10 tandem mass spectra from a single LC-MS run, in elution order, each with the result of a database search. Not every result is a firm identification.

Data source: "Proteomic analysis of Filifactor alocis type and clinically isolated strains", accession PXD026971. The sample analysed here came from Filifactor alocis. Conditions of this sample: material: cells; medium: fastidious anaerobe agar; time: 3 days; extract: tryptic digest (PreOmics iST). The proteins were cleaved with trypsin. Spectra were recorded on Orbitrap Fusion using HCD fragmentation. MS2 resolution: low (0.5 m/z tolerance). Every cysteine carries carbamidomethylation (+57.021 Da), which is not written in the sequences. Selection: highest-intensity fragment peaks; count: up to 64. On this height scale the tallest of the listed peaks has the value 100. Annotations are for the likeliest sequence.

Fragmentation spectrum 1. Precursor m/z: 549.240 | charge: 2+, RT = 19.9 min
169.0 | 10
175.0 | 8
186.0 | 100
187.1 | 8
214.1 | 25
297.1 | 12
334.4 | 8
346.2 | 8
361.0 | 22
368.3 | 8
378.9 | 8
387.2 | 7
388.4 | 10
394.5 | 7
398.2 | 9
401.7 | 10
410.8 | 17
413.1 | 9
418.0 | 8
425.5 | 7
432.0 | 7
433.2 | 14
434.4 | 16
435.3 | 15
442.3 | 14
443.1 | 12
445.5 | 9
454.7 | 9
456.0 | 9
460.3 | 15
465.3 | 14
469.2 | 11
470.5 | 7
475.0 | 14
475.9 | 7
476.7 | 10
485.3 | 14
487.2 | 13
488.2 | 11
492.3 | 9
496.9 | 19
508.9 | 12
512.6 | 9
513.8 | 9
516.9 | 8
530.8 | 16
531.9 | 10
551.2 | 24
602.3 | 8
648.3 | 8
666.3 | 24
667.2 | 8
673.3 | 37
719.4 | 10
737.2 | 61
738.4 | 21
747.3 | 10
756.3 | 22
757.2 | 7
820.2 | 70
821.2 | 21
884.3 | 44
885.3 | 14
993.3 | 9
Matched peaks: y1 at 175.0 | y4 at 551.2 | y5 at 666.3 | y6 at 737.2 | y7 at 884.3 | y8++ at 492.3 | b2 at 214.1 | b3 at 361.0 | a2 at 186.0 | b6 or y5-H2O at 648.3 | y5 isotope at 667.2 | y6 isotope at 738.4 | y7 isotope at 885.3
Possible identities:
1) NVM[+15.9949]ADTQM[+15.9949]R, 99%
Chemical formula: C41H72N14O17S2; Share of listed intensity explained: 36%

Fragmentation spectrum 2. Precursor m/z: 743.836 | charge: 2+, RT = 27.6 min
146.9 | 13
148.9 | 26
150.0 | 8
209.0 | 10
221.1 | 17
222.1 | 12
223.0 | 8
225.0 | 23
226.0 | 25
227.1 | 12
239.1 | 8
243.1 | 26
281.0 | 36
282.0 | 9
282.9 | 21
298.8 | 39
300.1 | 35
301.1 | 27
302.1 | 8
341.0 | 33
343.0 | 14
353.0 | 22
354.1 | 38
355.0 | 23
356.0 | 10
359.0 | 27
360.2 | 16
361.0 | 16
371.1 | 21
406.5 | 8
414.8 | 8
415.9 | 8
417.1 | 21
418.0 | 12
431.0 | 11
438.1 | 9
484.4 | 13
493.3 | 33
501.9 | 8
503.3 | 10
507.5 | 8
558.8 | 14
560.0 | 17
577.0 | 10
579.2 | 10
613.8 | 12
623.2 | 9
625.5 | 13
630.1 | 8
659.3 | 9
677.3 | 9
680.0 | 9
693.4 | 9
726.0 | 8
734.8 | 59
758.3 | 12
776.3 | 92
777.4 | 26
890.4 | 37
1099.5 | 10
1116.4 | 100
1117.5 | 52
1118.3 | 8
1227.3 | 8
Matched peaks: y4 at 493.3 | y7 at 776.3 | y8 at 890.4 | y10 at 1116.4 | y10++ at 558.8 | y12++ at 680.0 | b2 at 243.1 | b3 at 371.1 | y7-H2O at 758.3 | y10-NH3 at 1099.5 | b2-H2O at 225.0 | b2-NH3 at 226.0 | b3-NH3 at 354.1 | b5-H2O at 579.2 | b6-H2O at 693.4 | precursor-H2O++ at 734.8 | y7 isotope at 777.4 | y10 isotope at 1117.5
Possible identities:
1) QNQPENPGESMQK, 99%
Chemical formula: C59H95N19O24S; Share of listed intensity explained: 47%

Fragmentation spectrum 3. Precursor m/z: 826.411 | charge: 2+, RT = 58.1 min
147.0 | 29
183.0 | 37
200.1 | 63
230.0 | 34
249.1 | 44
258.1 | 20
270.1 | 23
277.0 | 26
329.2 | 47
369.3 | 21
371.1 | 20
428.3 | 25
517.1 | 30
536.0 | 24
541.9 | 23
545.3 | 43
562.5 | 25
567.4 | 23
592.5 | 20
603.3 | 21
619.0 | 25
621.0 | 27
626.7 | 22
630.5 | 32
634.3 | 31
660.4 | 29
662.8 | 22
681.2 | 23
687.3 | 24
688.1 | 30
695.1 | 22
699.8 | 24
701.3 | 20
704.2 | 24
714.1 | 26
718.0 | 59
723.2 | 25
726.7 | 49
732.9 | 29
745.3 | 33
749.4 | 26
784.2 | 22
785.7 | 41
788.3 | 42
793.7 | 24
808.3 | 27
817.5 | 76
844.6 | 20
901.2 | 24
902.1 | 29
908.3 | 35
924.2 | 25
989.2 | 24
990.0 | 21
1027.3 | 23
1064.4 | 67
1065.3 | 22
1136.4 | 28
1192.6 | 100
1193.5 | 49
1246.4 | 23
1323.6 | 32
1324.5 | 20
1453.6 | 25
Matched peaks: y1 at 147.0 | y4 at 545.3 | y5 at 660.4 | y6 at 788.3 | y8 at 1064.4 | y10 at 1192.6 | y11 at 1323.6 | y12++ at 726.7 | b2 at 200.1 | b3 at 329.2 | b5 at 517.1 | b2-NH3 at 183.0 | a7 at 723.2 | precursor-H2O++ at 817.5 | y8 isotope at 1065.3 | y10 isotope at 1193.5 | y11 isotope at 1324.5
Possible identities:
1) AQEMGAYLQDELRK, 99%
Chemical formula: C70H114N20O24S; Share of listed intensity explained: 38%

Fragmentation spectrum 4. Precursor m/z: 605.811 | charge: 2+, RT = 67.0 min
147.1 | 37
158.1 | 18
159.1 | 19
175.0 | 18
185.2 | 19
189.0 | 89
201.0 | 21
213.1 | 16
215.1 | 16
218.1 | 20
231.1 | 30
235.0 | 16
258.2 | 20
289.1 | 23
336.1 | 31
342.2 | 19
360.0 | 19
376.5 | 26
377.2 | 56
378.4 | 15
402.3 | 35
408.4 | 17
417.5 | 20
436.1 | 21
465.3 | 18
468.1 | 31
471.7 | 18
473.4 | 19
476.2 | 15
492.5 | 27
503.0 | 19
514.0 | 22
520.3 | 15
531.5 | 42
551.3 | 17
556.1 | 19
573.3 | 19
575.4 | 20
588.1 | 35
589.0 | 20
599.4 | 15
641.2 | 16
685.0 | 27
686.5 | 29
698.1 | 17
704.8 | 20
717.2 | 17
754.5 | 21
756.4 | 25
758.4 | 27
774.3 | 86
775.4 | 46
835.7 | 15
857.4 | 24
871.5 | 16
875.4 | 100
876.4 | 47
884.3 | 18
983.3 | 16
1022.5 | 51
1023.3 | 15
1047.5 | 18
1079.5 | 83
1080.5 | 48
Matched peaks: y1 at 147.1 | y3 at 377.2 | y6 at 717.2 | y7 at 774.3 | y8 at 875.4 | y9 at 1022.5 | y10 at 1079.5 | b2 at 189.0 | b3 at 336.1 | y7-H2O at 756.4 | y8-H2O at 857.4 | y3 isotope at 378.4 | y7 isotope at 775.4 | y8 isotope at 876.4 | y9 isotope at 1023.3 | y10 isotope at 1080.5
Possible identities:
1) MGFTGNLLTEK, 99%
Chemical formula: C53H87N13O17S; Share of listed intensity explained: 44%

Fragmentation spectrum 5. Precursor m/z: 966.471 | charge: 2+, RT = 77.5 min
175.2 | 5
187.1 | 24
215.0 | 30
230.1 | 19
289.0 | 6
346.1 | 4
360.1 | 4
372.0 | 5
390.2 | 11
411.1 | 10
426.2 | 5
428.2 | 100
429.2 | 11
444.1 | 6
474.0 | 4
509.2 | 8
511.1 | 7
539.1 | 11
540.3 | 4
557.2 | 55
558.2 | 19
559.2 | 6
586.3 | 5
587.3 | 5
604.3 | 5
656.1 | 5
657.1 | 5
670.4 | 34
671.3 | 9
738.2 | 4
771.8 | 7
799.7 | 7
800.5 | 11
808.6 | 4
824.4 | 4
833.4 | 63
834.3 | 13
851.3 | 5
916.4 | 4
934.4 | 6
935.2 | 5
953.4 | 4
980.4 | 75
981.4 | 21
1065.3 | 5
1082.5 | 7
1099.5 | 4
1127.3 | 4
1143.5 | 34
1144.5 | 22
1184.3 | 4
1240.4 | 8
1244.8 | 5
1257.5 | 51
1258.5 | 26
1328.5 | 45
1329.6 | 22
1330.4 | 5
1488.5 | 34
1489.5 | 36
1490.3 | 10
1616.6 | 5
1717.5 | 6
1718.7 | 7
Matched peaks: y1 at 175.2 | y4 at 428.2 | y5 at 557.2 | y6 at 670.4 | y7 at 833.4 | y8 at 980.4 | y9 at 1143.5 | y10 at 1257.5 | y11 at 1328.5 | y12 at 1488.5 | y13 at 1616.6 | b2 at 215.0 | b4 at 444.1 | b5 at 604.3 | b9 at 1099.5 | y5-H2O at 539.1 | y10-NH3 at 1240.4 | b4-H2O at 426.2 | b5-H2O at 586.3 | b8-H2O at 934.4 | b9-NH3 at 1082.5 | a2 at 187.1 | y4 isotope at 429.2 | y5-H2O isotope at 540.3 | y5 isotope at 558.2 | y6 isotope at 671.3 | y7 isotope at 834.3 | y8 isotope at 981.4 | y9 isotope at 1144.5 | y10 isotope at 1258.5 | y11 isotope at 1329.6 | y12 isotope at 1489.5
Possible identities:
1) TLTQCANYFYIEPGVR, 99%
Chemical formula: C87H130N22O26S; Share of listed intensity explained: 80%

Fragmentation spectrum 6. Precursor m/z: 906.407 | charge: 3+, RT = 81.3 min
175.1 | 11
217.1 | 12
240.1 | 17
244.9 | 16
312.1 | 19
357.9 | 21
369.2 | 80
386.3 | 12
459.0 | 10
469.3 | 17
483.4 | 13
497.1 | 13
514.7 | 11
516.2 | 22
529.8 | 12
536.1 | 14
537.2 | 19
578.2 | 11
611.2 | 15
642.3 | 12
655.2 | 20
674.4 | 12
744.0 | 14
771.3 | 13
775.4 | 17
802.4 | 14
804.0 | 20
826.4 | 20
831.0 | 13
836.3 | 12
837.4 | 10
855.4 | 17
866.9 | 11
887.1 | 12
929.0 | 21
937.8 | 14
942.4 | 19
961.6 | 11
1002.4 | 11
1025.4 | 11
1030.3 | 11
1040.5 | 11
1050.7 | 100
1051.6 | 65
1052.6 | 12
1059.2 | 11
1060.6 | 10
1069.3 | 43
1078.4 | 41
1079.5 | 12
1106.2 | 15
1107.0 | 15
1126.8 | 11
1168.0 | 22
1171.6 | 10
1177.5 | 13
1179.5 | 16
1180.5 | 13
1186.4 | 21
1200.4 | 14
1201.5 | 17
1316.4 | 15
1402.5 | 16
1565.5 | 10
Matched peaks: y1 at 175.1 | y3 at 369.2 | y4 at 516.2 | y6 at 826.4 | y8 at 1069.3 | y10 at 1402.5 | b9++ at 529.8 | b10 at 1186.4 | b4-H2O at 497.1 | b6-H2O at 655.2 | b9-H2O at 1040.5
Possible identities:
1) HYTLGTEQQQEWM[+15.9949]QDYFFPPR, 80%
2) HYTLGTEQQQEW[+15.9949]MQDYFFPPR, 10%

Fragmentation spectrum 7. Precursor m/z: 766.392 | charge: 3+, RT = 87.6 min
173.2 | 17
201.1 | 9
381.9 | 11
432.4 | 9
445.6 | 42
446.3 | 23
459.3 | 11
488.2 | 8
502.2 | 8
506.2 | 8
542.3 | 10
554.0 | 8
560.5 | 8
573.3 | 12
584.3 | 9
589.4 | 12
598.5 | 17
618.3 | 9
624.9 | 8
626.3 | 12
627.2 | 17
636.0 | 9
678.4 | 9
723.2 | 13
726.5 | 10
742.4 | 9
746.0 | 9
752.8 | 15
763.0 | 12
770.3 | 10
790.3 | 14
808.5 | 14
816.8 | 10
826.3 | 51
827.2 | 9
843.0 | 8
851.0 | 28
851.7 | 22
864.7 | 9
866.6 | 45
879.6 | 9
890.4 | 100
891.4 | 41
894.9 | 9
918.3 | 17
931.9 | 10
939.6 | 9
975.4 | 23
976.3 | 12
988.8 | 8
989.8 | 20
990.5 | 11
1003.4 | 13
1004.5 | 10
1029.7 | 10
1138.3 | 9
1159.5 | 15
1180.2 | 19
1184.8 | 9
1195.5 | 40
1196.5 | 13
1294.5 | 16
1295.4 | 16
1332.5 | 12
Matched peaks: y6 at 678.4 | y8 at 890.4 | y8++ at 445.6 | y9 at 1003.4 | y9++ at 502.2 | y11 at 1159.5 | b6 at 627.2 | b7 at 790.3 | b8 at 918.3 | b9 at 975.4 | b9++ at 488.2 | b10 at 1138.3 | b11 at 1195.5 | b11++ at 598.5 | b12 at 1294.5 | b14++ at 752.8 | b10-H2O++ at 560.5 | b11-H2O++ at 589.4 | b16-H2O++ at 851.0 | y8 isotope at 891.4 | b9 isotope at 976.3 | y9 isotope at 1004.5 | b11 isotope at 1196.5
Possible identities:
1) TGHLFAYQGYGVIPDVM[+15.9949]TLAK, 99%
Chemical formula: C106H161N25O30S; Share of listed intensity explained: 48%

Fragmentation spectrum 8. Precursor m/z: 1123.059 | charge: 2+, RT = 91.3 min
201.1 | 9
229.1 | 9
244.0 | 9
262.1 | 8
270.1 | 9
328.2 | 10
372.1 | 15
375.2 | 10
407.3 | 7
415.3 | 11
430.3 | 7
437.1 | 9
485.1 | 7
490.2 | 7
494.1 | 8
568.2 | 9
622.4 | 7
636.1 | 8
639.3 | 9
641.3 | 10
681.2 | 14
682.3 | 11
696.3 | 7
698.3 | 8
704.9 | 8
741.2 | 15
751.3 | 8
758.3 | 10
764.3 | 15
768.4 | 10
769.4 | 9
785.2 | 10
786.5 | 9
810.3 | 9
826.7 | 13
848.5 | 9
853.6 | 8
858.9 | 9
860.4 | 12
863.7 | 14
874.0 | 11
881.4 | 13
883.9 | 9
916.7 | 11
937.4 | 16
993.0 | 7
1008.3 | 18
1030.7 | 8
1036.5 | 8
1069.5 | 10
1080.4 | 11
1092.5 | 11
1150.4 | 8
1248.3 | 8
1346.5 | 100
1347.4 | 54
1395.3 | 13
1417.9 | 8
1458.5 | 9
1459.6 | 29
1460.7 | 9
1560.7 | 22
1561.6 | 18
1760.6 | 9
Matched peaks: y3 at 407.3 | y6 at 751.3 | y7 at 937.4 | y8 at 1008.3 | y12 at 1346.5 | y13 at 1459.6 | y14 at 1560.7 | b3 at 244.0 | b4 at 372.1 | b5 at 485.1 | y4-H2O at 490.2 | b6-H2O at 568.2 | b8-H2O at 768.4 | b9-H2O at 881.4 | a8 at 758.3 | y12 isotope at 1347.4 | y13 isotope at 1460.7 | y14 isotope at 1561.6
Possible identities:
1) GGEQLTVTLPAGIAWNETEMK, 99%
Chemical formula: C98H157N25O33S; Share of listed intensity explained: 45%

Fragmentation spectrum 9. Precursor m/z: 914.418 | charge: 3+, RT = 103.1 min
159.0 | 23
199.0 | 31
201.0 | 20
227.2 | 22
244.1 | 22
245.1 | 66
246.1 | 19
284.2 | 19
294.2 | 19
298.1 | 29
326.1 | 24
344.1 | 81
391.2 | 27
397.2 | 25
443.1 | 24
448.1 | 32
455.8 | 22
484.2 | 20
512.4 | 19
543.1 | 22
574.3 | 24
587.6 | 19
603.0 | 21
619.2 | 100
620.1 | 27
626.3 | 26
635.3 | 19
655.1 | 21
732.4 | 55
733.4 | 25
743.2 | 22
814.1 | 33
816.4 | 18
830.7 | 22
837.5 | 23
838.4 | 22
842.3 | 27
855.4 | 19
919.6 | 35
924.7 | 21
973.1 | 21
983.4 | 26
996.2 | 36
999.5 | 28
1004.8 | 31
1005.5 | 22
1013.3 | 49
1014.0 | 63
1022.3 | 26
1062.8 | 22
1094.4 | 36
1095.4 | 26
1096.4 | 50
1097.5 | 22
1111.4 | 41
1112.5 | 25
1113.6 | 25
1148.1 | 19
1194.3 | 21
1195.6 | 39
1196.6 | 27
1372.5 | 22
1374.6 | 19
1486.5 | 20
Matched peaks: y2 at 294.2 | y3 at 391.2 | y4 at 448.1 | y6 at 619.2 | y7 at 732.4 | y10 at 1111.4 | y12 at 1372.5 | y13++ at 743.2 | y18++ at 1013.3 | b2 at 245.1 | b3 at 344.1 | b4 at 443.1 | b10 at 999.5 | b18++ at 1005.5 | b2-H2O at 227.2 | b3-H2O at 326.1 | b5-H2O at 512.4 | y9 or b18-H2O++ at 996.2 | imm W at 159.0 | y6 isotope at 620.1 | y7 isotope at 733.4 | y10 isotope at 1112.5
Possible identities:
1) EDVVSADPEGWALNM[+15.9949]DTYIGNGPFK, 99%
Chemical formula: C121H177N29O42S; Share of listed intensity explained: 42%

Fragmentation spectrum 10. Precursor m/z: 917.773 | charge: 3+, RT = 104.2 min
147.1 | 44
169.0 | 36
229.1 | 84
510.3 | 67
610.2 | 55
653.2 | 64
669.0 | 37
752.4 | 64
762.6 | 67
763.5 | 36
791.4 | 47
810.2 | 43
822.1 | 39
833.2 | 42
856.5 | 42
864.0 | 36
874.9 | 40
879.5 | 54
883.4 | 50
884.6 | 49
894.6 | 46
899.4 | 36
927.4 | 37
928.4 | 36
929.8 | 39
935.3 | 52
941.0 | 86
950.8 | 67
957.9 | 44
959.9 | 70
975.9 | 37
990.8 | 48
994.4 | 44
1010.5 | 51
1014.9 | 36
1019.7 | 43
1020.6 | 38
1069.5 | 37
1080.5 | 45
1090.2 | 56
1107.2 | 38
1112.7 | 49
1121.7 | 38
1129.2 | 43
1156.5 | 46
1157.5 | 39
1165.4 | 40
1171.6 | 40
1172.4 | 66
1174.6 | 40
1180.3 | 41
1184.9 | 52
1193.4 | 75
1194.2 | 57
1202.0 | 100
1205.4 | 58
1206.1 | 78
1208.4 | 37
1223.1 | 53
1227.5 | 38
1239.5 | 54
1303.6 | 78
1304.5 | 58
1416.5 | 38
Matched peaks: y1 at 147.1 | y5 at 653.2 | y6 at 752.4 | y7 at 883.4 | y8 at 1069.5 | y9 at 1156.5 | y10 at 1303.6 | y11 at 1416.5 | y19++ at 1121.7 | y21++ at 1205.4 | b2 at 229.1 | b5 at 510.3 | b17++ or b9 at 935.3 | y9 isotope at 1157.5 | y10 isotope at 1304.5
Possible identities:
1) IDIPAPDVNTNGQIM[+15.9949]SWMVDEYVK, 80%
2) IDIPAPDVNTNGQIMSWM[+15.9949]VDEYVK, 15%